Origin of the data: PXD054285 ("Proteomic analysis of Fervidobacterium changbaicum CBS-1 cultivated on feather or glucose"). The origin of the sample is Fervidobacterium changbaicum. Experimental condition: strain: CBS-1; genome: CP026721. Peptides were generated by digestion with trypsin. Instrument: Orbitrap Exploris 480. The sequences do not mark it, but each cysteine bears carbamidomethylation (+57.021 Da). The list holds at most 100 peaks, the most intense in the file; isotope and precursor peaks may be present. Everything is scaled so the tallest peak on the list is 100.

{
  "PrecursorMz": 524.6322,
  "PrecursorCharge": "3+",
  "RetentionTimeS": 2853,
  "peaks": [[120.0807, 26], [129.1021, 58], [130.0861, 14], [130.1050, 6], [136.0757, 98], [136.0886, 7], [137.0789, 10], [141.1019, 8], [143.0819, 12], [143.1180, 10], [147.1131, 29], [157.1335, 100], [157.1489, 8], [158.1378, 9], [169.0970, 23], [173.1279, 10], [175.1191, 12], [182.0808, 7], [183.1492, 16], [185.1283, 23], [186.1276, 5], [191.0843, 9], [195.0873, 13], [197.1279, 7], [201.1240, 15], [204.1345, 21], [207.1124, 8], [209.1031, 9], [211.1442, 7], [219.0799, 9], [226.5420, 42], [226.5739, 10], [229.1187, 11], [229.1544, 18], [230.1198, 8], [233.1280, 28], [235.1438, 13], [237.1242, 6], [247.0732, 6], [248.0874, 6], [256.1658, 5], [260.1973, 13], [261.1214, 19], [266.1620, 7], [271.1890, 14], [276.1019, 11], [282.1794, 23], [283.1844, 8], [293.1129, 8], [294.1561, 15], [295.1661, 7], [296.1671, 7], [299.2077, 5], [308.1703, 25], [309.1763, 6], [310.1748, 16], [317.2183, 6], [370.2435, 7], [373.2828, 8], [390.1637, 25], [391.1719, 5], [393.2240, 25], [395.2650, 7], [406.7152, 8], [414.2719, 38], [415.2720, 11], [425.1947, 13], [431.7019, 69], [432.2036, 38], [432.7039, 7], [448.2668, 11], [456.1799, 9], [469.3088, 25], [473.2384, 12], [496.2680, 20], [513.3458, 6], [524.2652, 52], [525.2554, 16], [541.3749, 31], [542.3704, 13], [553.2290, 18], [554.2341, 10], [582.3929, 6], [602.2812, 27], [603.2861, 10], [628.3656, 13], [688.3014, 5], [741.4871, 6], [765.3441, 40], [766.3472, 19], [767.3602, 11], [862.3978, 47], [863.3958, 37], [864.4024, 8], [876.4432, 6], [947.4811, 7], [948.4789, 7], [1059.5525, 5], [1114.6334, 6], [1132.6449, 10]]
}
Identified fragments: [(129.1021, "y1-H2O+"), (414.2719, "y4+"), (147.1131, "y1+"), (469.3088, "b5+"), (282.1794, "b3-NH3+"), (204.1345, "y2+"), (130.0861, "y1-NH3+"), (628.3656, "y6+"), (415.2720, "y4+ iso1"), (141.1019, "b3-H2O++"), (283.1844, "b3-NH3+ iso1"), (370.2435, "b4+"), (582.3929, "b6+"), (513.3458, "y5+"), (317.2183, "y3+"), (130.1050, "y1-H2O+ iso1"), (1059.5525, "b10+"), (299.2077, "b3+")]
Matches:
- KAVAVLTNM(ox)DVPLGK (good)
Formula: C69H122N18O21S
Theoretical neutral mass: 1570.8753 Da
Error: -0.3 ppm
Explained intensity: 17%
Bond coverage: 10 of 14
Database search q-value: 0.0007
Species: Fervidobacterium changbaicum
Measured neutral mass: 1570.875 Da
Residues whose order the peaks leave open: K1-V3, T7-M9